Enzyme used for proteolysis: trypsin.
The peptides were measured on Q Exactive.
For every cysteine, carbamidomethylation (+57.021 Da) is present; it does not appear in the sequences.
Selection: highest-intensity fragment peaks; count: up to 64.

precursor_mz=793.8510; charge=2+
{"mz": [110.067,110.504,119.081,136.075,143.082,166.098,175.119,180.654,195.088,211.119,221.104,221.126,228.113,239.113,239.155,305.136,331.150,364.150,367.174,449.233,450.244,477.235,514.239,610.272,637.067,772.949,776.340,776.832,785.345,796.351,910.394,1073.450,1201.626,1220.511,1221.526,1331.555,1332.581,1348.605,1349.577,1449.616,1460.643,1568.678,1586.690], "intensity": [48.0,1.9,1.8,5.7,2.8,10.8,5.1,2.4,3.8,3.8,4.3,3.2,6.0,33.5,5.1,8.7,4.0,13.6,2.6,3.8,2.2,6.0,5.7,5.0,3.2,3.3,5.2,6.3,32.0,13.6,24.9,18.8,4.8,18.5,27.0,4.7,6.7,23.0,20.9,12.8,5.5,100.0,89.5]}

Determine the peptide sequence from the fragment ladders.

The precursor's neutral mass is 1585.687 Da, given m/z 793.8510 and charge 2+.

y series, C-terminal residue first, counted from water plus a proton (19.018):
y1 175.119: +156.101 = R
y 450.244: +275.125 = a gap (could be F + Q, or K + M(+15.99), in either order)
y 610.272: +160.028 = C(+57.02)
y 796.351: +186.079 = W
y 910.394: +114.043 = N
y 1073.450: +163.056 = Y
y 1220.511: +147.061 = F
y 1449.616: +229.105 = a gap (could be Q + T, in either order)
From the final y ion to the full peptide (MH+): 137.08 = H

b series from the N-terminal end, starting value H+ (1.007):
b2 239.113: +238.106 = a gap (could be H + T, in either order)
b3 367.174: +128.061 = Q
b4 514.239: +147.065 = F

From b 239.113, y 1449.616 and the neutral mass: 101.03 = T

Combined: HTQFYNWC[gap 275.125]R. These steps give only the mass of each gap.

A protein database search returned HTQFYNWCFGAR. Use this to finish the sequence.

FGA weighs 275.127, for the gap of 275.125.
Whole peptide: calculated 1585.688 Da, measured 1585.687.

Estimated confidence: secure, 99%
Ion assignments: 136.075 -> Y immonium, 175.119 -> y1, 211.119 -> a2, 221.104 -> b2-H2O, 239.113 -> b2, 367.174 -> b3, 450.244 -> y4, 514.239 -> b4, 610.272 -> y5, 785.345 -> parent-NH3++, 796.351 -> y6, 910.394 -> y7, 1073.450 -> y8, 1220.511 -> y9, 1331.555 -> y10-NH3, 1348.605 -> y10, 1449.616 -> y11, 1586.690 -> parent